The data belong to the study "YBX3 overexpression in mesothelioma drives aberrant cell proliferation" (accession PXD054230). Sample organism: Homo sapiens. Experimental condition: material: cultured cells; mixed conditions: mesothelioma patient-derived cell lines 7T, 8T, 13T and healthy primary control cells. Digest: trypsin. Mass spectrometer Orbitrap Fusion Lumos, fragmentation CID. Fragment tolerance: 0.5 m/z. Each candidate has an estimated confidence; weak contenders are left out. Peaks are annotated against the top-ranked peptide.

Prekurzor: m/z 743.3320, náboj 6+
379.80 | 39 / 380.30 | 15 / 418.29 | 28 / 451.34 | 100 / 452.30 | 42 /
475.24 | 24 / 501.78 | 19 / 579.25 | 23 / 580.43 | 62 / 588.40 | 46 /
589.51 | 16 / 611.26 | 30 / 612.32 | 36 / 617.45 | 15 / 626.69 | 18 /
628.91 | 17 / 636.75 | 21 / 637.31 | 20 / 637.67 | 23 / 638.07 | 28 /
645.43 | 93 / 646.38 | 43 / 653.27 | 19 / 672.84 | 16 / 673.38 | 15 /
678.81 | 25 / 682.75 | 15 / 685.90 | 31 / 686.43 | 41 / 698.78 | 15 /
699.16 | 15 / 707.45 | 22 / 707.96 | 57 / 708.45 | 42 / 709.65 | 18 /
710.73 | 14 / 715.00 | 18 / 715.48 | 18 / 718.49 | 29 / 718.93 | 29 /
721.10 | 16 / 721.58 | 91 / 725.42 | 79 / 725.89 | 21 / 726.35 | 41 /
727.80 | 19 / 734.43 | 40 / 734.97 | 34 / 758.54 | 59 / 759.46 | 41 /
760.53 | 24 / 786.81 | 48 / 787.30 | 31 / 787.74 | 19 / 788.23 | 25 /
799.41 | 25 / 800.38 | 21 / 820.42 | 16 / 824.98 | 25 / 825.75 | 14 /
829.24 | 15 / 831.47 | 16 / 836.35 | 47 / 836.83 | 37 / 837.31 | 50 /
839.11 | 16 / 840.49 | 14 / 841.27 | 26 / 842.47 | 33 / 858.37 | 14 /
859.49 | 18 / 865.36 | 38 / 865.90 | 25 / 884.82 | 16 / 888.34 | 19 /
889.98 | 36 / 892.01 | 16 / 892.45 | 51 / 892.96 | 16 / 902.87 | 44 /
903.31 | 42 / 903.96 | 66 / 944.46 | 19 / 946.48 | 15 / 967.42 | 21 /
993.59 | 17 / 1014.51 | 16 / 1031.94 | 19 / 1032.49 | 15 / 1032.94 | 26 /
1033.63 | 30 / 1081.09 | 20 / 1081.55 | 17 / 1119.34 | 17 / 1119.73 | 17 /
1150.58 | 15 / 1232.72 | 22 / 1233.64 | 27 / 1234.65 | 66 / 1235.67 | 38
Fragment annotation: 865.36 y7, 418.29 b1, 475.24 b2, 588.40 b3, 645.43 b4, 758.54 b5, 1232.72 b9, 1081.09 b19++, 589.51 b3 M+1, 646.38 b4 M+1
Best hit: [TMTpro]-LGLGIDEDDPTADDTSAAVTEEMPPLEGDDDTSRMEEVD
Certainty: 0.90
PTMs: a TMTpro tag on the N-terminus
Monoisotopic mass: 4453.9597 Da
Mass error: -2.6 ppm
Bond coverage: 8 of 38
Source protein: Heat shock protein HSP 90-alpha (HSP90AA1, P07900)
Species: Homo sapiens
Neutral mass: 4453.948 Da